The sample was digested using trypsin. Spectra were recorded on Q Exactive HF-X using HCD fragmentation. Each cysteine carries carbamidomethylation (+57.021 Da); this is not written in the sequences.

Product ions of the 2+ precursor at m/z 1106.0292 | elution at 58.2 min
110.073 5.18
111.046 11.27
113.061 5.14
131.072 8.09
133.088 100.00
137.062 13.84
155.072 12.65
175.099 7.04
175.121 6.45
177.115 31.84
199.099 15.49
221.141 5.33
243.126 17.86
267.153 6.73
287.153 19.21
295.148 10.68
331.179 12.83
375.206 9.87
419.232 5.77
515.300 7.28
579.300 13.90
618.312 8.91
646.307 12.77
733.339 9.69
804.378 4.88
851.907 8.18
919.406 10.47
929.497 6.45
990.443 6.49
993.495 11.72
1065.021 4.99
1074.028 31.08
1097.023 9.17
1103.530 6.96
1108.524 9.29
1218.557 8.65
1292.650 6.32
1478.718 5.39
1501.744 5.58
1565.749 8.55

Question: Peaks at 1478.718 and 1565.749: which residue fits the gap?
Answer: The residue mass of serine (S) is 87.032, which matches the gap of 87.031.

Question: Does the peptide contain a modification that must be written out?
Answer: Yes, the peptide is modified: oxidation on M16.

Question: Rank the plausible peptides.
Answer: FFVDHSADAIDWLDSM(+15.99)GIR
Confidence: 99%
Competing matches: none

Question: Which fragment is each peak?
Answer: [(175.121, "y1"), (579.300, "y5"), (993.495, "y8"), (1108.524, "y9"), (1292.650, "y11"), (1478.718, "y13"), (1565.749, "y14"), (851.907, "y15^2+"), (295.148, "b2"), (646.307, "b5"), (733.339, "b6"), (804.378, "b7"), (919.406, "b8"), (990.443, "b9"), (1103.530, "b10"), (1218.557, "b11"), (515.300, "y5-CH4SO"), (929.497, "y8-CH4SO"), (1501.744, "y14-CH4SO"), (267.153, "a2"), (618.312, "a5"), (1074.028, "prec-CH4SO^2+"), (1097.023, "prec-H2O^2+"), (110.073, "Imm-H")]